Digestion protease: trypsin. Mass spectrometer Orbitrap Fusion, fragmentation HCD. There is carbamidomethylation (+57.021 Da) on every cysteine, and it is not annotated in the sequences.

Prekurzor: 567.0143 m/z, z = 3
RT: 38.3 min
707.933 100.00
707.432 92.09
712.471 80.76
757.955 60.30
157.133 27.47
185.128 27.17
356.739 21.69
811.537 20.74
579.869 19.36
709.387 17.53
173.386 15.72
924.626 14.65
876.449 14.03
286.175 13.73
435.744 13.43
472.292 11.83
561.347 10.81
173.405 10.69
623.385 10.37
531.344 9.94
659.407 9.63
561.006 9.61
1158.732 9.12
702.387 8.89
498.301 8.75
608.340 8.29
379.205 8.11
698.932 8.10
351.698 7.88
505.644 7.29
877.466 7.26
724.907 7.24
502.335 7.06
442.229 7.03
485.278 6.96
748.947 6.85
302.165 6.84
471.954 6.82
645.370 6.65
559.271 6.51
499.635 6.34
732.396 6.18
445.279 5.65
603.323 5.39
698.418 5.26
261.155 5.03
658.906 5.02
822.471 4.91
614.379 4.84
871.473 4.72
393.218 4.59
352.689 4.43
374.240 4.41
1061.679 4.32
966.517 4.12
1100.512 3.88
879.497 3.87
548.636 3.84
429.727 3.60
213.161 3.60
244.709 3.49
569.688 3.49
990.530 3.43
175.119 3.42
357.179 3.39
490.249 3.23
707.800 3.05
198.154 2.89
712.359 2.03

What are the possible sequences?
ALTPASPHLVPLLTLR, probability 0.99

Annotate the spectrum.
157.13 (a2), 175.12 (y1), 185.13 (b2), 213.16 (int LV), 286.18 (b3), 356.74 (y6(2+)), 357.18 (int TPAS), 379.21 (b8-18(2+)), 435.74 (b9-18(2+)), 471.95 (y13(3+)), 485.28 (b10-18(2+)), 502.34 (y4), 531.34 (y9(2+)), 561.01 (precursor-18(3+)), 579.87 (y10(2+)), 603.32 (int PASPHL), 614.38 (y11-18(2+)), 623.39 (y11(2+)), 658.91 (y12(2+)), 698.42 (y13-18(2+)), 707.43 (y13(2+)), 707.93 (y13(2+) iso1), 712.47 (y6), 748.95 (y14-18(2+)), 757.96 (y14(2+)), 811.54 (y7), 924.63 (y8), 1061.68 (y9), 1158.73 (y10)